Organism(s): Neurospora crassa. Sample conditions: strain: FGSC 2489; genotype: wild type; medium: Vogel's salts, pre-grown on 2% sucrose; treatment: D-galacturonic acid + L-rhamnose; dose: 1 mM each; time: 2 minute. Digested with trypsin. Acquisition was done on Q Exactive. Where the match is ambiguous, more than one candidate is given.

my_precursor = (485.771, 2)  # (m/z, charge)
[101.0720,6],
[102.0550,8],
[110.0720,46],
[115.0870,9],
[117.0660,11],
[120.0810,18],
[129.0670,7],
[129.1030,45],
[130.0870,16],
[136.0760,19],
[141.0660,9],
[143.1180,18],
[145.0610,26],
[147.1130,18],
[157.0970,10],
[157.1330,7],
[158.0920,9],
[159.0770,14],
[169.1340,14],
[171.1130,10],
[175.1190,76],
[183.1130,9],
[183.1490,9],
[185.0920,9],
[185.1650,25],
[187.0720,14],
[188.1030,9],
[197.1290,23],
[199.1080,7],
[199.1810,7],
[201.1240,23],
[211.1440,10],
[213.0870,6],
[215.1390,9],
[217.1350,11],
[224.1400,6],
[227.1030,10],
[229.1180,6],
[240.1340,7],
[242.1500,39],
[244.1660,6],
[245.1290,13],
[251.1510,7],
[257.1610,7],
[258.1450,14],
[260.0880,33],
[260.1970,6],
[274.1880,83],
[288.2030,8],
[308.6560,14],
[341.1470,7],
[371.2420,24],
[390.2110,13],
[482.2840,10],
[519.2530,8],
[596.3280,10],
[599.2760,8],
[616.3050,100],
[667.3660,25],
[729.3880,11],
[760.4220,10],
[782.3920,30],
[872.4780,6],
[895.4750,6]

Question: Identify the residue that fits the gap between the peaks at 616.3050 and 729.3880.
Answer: It works out to 113.0830, which fits leucine or isoleucine (L/I) (residue mass 113.0841).

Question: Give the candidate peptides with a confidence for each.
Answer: AGLLPENTR (confident)

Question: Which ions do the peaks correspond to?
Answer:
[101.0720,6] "a2",
[102.0550,8] "imm. E",
[110.0720,46] "unassigned",
[115.0870,9] "unassigned",
[117.0660,11] "unassigned",
[120.0810,18] "unassigned",
[129.0670,7] "b2",
[129.1030,45] "unassigned",
[130.0870,16] "unassigned",
[136.0760,19] "unassigned",
[141.0660,9] "unassigned",
[143.1180,18] "unassigned",
[145.0610,26] "unassigned",
[147.1130,18] "unassigned",
[157.0970,10] "unassigned",
[157.1330,7] "unassigned",
[158.0920,9] "y1-NH3",
[159.0770,14] "unassigned",
[169.1340,14] "unassigned",
[171.1130,10] "unassigned",
[175.1190,76] "y1",
[183.1130,9] "unassigned",
[183.1490,9] "unassigned",
[185.0920,9] "unassigned",
[185.1650,25] "unassigned",
[187.0720,14] "unassigned",
[188.1030,9] "unassigned",
[197.1290,23] "unassigned",
[199.1080,7] "unassigned",
[199.1810,7] "unassigned",
[201.1240,23] "unassigned",
[211.1440,10] "unassigned",
[213.0870,6] "unassigned",
[215.1390,9] "unassigned",
[217.1350,11] "unassigned",
[224.1400,6] "b3-H2O",
[227.1030,10] "unassigned",
[229.1180,6] "unassigned",
[240.1340,7] "unassigned",
[242.1500,39] "b3",
[244.1660,6] "unassigned",
[245.1290,13] "unassigned",
[251.1510,7] "unassigned",
[257.1610,7] "unassigned",
[258.1450,14] "unassigned",
[260.0880,33] "unassigned",
[260.1970,6] "unassigned",
[274.1880,83] "unassigned",
[288.2030,8] "unassigned",
[308.6560,14] "y5 2+",
[341.1470,7] "int PEN",
[371.2420,24] "unassigned",
[390.2110,13] "y3",
[482.2840,10] "unassigned",
[519.2530,8] "y4",
[596.3280,10] "unassigned",
[599.2760,8] "y5-NH3",
[616.3050,100] "y5",
[667.3660,25] "unassigned",
[729.3880,11] "y6",
[760.4220,10] "unassigned",
[782.3920,30] "unassigned",
[872.4780,6] "unassigned",
[895.4750,6] "unassigned"

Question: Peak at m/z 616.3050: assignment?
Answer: m/z 616.3050 = y5; the last 5 residues (PENTR), charge 1+.

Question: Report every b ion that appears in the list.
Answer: b2 and b3.

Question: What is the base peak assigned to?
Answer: m/z 616.3050, ion y5, the last 5 residues (PENTR), charge 1+.